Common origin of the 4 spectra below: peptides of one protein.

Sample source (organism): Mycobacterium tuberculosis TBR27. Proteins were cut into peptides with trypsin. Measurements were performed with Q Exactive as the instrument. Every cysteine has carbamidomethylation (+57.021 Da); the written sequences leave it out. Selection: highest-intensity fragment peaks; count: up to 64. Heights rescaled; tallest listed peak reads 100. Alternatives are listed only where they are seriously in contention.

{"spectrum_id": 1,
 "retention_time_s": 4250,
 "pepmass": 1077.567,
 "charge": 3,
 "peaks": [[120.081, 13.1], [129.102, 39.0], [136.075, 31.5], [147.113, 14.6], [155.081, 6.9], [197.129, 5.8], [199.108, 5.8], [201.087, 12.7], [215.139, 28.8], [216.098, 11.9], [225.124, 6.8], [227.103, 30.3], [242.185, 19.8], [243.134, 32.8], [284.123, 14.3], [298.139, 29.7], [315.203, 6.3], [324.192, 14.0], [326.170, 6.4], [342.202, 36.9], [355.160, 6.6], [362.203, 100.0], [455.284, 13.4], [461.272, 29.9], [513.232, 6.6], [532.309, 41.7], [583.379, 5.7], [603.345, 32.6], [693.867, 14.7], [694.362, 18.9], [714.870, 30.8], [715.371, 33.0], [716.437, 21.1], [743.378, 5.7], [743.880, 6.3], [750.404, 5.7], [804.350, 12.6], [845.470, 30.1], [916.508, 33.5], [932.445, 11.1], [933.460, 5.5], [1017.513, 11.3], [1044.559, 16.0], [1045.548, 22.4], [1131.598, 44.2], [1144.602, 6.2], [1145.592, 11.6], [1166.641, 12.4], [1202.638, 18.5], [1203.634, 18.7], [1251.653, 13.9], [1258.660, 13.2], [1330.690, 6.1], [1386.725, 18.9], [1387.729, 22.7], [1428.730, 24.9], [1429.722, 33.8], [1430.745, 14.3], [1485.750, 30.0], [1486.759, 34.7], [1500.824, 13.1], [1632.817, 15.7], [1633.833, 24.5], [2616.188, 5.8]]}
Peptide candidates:
1) ELVLKPVEGSGGYGIVFGPEASQAELAAVSQK - 0.99
Fragment assignments:
- y1 +K, 147.11
- y3 +SQ, 362.20
- y4 +V, 461.27
- y5 +A, 532.31
- y6 +A, 603.35
- y8 +EL, 845.47
- y9 +A, 916.51
- y10 +Q, 1044.56
- y11 +S, 1131.60
- y12 +A, 1202.64
- y14 +PE, 1428.73
- y14^2+, 714.87
- y15 +G, 1485.75
- y15^2+, 743.38
- y16 +F, 1632.82
- b2 +EL, 243.13
- b3 +V, 342.20
- b4 +L, 455.28
- b5 +K, 583.38
- b12, 1166.64
- b14 +YG, 1386.73
- b14^2+, 693.87
- b15^2+ +I, 750.40
- y1-18, 129.10
- b2-18, 225.12
- b3-18, 324.19
- a2, 215.14
- int. GP, 155.08
- int. PV, 197.13
- int. PE-28, 199.11
- int. EA, 201.09
- int. SQ, 216.10
- int. PE, 227.10
- int. LK, 242.19
- int. GPE, 284.12
- int. PEA, 298.14
- int. PVE, 326.17
- int. GPEA, 355.16
- int. PEASQ, 513.23
- immonium F, 120.08
- immonium Y, 136.08
- b14^2+ isotope, 694.36
- y14^2+ isotope, 715.37
- y15^2+ isotope, 743.88
- y12 isotope, 1203.63
- b14 isotope, 1387.73
- y14 isotope, 1429.72
- y14 2nd isotope, 1430.75
- y15 isotope, 1486.76
- y16 isotope, 1633.83

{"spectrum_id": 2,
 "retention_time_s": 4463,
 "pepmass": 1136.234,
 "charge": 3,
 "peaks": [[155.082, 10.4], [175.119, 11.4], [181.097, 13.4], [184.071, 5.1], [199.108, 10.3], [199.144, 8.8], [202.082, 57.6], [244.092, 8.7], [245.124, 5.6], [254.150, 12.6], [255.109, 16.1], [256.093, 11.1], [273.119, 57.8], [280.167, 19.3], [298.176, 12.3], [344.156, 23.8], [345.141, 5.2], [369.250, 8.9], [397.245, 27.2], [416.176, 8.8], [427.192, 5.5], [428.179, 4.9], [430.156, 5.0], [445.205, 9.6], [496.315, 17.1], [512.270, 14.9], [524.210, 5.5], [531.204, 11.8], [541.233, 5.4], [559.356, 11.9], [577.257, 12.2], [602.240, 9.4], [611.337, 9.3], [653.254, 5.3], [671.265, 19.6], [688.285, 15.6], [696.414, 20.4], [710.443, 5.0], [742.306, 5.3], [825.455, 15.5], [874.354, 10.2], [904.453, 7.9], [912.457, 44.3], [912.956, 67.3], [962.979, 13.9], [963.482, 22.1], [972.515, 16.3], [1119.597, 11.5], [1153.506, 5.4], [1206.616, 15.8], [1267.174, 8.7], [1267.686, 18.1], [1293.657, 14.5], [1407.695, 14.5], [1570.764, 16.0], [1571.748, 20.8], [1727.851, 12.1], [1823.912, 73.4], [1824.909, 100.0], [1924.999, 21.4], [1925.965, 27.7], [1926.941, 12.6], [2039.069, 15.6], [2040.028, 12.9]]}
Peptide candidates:
1) NSAATNEADPTVVVLTPGVYNSAYFEHSLLAR - 0.99
Fragment assignments:
- y1 +R, 175.12
- y5, 559.36
- y6 +H, 696.41
- y7 +E, 825.46
- y10 +AYF, 1206.62
- y11 +S, 1293.66
- y12 +N, 1407.70
- y13 +Y, 1570.76
- y16 +PGV, 1823.91
- y16^2+, 912.46
- y17^2+ +T, 962.98
- y23^2+, 1267.17
- b2 +NS, 202.08
- b3 +A, 273.12
- b4 +A, 344.16
- b5 +T, 445.21
- b7 +NE, 688.29
- b9 +AD, 874.35
- b2-18, 184.07
- b3-18, 255.11
- b3-17, 256.09
- b5-18, 427.19
- b5-17, 428.18
- b6-18, 541.23
- b7-17, 671.27
- b8-17, 742.31
- b12-18, 1153.51
- a3, 245.12
- int. PG, 155.08
- int. PT-18, 181.10
- int. PT, 199.11
- int. VV, 199.14
- int. NE, 244.09
- int. PGV, 254.15
- int. PTV-18, 280.17
- int. PTV, 298.18
- int. TNE, 345.14
- int. PTVV, 397.25
- int. ATNE, 416.18
- int. NEAD, 430.16
- int. PTVVV, 496.32
- y16^2+ isotope, 912.96
- y17^2+ isotope, 963.48
- y23^2+ isotope, 1267.69
- y13 isotope, 1571.75
- y16 isotope, 1824.91

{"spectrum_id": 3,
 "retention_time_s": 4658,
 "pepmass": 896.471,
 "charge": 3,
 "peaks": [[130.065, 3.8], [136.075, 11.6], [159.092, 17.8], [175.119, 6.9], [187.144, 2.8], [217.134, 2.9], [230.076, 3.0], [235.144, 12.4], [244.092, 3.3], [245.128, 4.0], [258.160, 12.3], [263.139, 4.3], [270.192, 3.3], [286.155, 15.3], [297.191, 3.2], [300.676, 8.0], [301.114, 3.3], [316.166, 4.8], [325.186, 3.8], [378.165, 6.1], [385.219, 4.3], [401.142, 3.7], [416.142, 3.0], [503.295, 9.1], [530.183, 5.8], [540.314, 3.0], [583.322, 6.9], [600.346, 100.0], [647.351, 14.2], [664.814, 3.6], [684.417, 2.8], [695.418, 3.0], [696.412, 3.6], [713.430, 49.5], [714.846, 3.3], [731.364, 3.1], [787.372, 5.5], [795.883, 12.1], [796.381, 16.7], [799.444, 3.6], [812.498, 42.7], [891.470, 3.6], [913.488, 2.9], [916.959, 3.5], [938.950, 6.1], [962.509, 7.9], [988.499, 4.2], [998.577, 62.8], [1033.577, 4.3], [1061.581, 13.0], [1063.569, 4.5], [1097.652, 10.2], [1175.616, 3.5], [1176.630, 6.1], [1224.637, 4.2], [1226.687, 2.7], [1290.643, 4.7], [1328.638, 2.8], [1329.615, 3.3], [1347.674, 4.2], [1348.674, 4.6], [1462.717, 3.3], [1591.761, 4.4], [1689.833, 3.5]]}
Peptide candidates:
1) YVDLRPFAVNDGNEVWVLPGGLTR - 0.99
Fragment assignments:
- y1 +R, 175.12
- y5, 503.30
- y6 +P, 600.35
- y6^2+, 300.68
- y7 +L, 713.43
- y8 +V, 812.50
- y9 +W, 998.58
- y10 +V, 1097.65
- y11 +E, 1226.69
- b2 +YV, 263.14
- b3 +D, 378.17
- b5 +LR, 647.35
- b7 +PF, 891.47
- b8 +A, 962.51
- b9 +V, 1061.58
- b10 +N, 1175.62
- b11 +D, 1290.64
- b12 +G, 1347.67
- b13^2+ +N, 731.36
- b14^2+ +E, 795.88
- b15 +V, 1689.83
- y2-18, 258.16
- y6-17, 583.32
- y7-18, 695.42
- y7-17, 696.41
- y10-18^2+, 540.31
- b2-18, 245.13
- b14-17^2+, 787.37
- a2, 235.14
- a9, 1033.58
- int. ND, 230.08
- int. NE, 244.09
- int. LR, 270.19
- int. VW, 286.16
- int. GNE, 301.11
- int. PFA, 316.17
- int. LPGG, 325.19
- int. DLR, 385.22
- int. NDGN, 401.14
- int. DGNE, 416.14
- immonium Y, 136.08
- immonium W, 159.09
- b14^2+ isotope, 796.38
- b12 isotope, 1348.67

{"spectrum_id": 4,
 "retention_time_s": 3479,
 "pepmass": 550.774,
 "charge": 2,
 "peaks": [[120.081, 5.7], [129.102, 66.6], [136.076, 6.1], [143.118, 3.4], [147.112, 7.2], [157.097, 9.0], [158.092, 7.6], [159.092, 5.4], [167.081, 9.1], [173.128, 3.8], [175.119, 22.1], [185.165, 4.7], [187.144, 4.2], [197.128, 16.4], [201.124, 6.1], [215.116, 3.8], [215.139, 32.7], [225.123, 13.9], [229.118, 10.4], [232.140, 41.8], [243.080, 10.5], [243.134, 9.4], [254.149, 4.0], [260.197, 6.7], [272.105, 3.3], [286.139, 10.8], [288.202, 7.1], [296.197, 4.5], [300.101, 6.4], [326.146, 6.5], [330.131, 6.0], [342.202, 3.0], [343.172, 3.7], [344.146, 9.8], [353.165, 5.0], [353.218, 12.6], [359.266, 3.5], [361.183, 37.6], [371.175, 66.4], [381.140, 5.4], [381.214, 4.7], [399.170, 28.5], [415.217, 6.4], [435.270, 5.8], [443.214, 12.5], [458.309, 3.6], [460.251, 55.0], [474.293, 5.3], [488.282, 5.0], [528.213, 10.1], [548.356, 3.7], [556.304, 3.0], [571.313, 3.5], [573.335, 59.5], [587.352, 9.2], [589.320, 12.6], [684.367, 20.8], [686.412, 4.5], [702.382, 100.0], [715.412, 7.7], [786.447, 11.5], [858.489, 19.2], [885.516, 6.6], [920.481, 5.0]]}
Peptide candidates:
1) [Gln->pyro-Glu]-QMGVELVEGR - 0.99
Fragment assignments:
- y1 +R, 175.12
- y2 +G, 232.14
- y3 +E, 361.18
- y4 +V, 460.25
- y5 +L, 573.34
- y6 +E, 702.38
- b2 +[Gln->pyro-Glu]-QM, 243.08
- b3 +G, 300.10
- b4 +V, 399.17
- b5 +E, 528.21
- y1-17, 158.09
- y2-17, 215.12
- y3-18, 343.17
- y5-17, 556.30
- y6-18, 684.37
- a3, 272.11
- a4, 371.18
- int. GV-28, 129.10
- int. GV, 157.10
- int. VE-28, 201.12
- int. EL-28, 215.14
- int. EL-18, 225.12
- int. VE, 229.12
- int. EL, 243.13
- int. GVE, 286.14
- int. VEL, 342.20

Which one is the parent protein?
Uncharacterized protein Rv2411c (Rv2411c, P9WLA9).

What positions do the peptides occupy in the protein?
NSAATNEADPTVVVLTPGVYNSAYFEHSLLAR (234-265), QMGVELVEGR (266-275), ELVLKPVEGSGGYGIVFGPEASQAELAAVSQK (389-420), YVDLRPFAVNDGNEVWVLPGGLTR (451-474).

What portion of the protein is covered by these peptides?
They cover 18% of the protein, 98 of its 551 residues.